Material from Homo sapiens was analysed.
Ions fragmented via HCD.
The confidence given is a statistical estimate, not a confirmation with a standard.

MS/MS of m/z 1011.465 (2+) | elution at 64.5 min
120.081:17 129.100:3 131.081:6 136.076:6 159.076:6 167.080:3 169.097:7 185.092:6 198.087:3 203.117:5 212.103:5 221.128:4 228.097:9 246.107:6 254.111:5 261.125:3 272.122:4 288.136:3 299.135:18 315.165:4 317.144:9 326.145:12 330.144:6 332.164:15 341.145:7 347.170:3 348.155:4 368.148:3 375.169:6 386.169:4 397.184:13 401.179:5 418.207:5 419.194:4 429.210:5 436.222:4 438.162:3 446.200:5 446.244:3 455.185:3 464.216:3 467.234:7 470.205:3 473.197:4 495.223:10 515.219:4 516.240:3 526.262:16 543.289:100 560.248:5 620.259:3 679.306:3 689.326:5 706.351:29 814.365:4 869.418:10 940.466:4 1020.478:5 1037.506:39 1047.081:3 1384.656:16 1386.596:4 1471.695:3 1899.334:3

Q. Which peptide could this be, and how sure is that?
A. {"ASGTFSSPSYPAYYPNNAK": "confident"}

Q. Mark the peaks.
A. 120.081 = immonium F, 131.081 = a2, 136.076 = immonium Y, 159.076 = b2, 167.080 = internal-SP-H2O, 169.097 = internal-PA, 185.092 = internal-SP, 198.087 = b3-H2O, 212.103 = internal-PN, 228.097 = internal-SGT-H2O, 246.107 = internal-SGT, 261.125 = internal-YP, 272.122 = internal-SSP, 299.135 = b4-H2O, 315.165 = y3-NH3, 317.144 = b4, 326.145 = internal-PNN, 330.144 = internal-PSY-H2O, 332.164 = internal-YPA, 348.155 = internal-PSY, 375.169 = internal-YPN, 397.184 = internal-PNNA, 419.194 = internal-FSSP, 429.210 = y4-NH3, 436.222 = a5, 446.200 = b5-H2O, 446.244 = y4, 464.216 = b5, 495.223 = internal-YPAY, 526.262 = y5-NH3, 543.289 = y5, 620.259 = b7-H2O, 679.306 = internal-PSYPAY, 689.326 = y6-NH3, 706.351 = y6, 869.418 = y7, 940.466 = y8, 1020.478 = y9-NH3, 1037.506 = y9, 1384.656 = y12, 1471.695 = y13